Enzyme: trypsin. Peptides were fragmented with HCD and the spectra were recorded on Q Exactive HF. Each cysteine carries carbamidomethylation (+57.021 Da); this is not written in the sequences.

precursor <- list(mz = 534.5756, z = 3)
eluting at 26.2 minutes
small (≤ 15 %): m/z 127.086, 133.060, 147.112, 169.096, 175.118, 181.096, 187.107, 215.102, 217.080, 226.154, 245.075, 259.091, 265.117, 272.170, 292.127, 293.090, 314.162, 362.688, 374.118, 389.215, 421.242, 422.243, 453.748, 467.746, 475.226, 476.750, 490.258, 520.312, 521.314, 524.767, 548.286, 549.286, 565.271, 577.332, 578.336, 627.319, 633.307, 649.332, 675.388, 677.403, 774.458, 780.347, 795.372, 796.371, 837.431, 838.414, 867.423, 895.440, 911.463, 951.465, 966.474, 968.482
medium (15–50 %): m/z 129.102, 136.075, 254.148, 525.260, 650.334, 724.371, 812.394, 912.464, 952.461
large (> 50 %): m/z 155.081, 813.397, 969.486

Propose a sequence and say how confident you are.
VDEEYQNPHTVDR - almost certain, 99%

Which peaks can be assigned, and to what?
imm Y: 136.075
y1: 175.118
a2: 187.107
b2: 215.102
y5++: 314.162
y6++: 362.688
y3: 389.215
y8-NH3++: 475.226
y4: 490.258
y9++: 565.271
y5: 627.319
y6: 724.371
y7: 838.414
y8: 966.474

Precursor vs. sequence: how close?
The expected m/z is 534.5779, making the error -4.2 ppm.